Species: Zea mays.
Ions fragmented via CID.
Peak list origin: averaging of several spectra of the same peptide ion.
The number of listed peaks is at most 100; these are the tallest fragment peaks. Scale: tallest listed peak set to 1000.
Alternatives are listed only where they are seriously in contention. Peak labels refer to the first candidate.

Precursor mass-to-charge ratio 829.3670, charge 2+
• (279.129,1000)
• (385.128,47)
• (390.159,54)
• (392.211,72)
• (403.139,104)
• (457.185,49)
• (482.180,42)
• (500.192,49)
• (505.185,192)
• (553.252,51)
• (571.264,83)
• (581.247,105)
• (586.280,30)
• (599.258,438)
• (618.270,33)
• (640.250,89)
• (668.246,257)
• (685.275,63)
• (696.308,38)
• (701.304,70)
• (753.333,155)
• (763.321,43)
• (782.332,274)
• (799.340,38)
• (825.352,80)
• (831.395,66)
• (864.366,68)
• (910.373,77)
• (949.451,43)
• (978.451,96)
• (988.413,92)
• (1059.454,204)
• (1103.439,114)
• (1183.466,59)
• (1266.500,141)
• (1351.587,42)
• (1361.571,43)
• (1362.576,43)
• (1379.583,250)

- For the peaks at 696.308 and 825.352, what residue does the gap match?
  Measured gap 129.044 versus residue mass 129.043: a match to glutamate (E).

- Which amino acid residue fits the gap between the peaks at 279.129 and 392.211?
  Gap of 113.082 observed, consistent with residue mass 113.084 for leucine or isoleucine (L/I).

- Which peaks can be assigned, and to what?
  y2 279.129
y3 392.211
y8 1059.454
b4 403.139
b5 500.192
b6 599.258
b7 696.308
b8 825.352
b9 988.413
b10 1103.439
b11 1266.500
b12 1379.583
b4-H2O 385.128
b5-H2O 482.180
b6-H2O 581.247
b12-H2O 1361.571
a6 571.264
a12 1351.587
internal PEY 390.159
internal PEYD 505.185
internal PVPEY 586.280
internal PEYDY 668.246
internal PVPEYD 701.304
b12-H2O 13C 1362.576

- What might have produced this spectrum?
  #1 ESGEPVPEYDYLPY, probability 99%

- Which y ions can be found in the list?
  y2, y3 and y8.

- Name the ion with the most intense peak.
  The identity of the m/z 279.129 peak is y2: the last 2 residues (PY), charge 1+.

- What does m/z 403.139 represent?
  The identity of the m/z 403.139 peak is b4: the first 4 residues (ESGE), charge 1+.

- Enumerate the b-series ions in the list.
  b4, b5, b6, b7, b8, b9, b10, b11 and b12.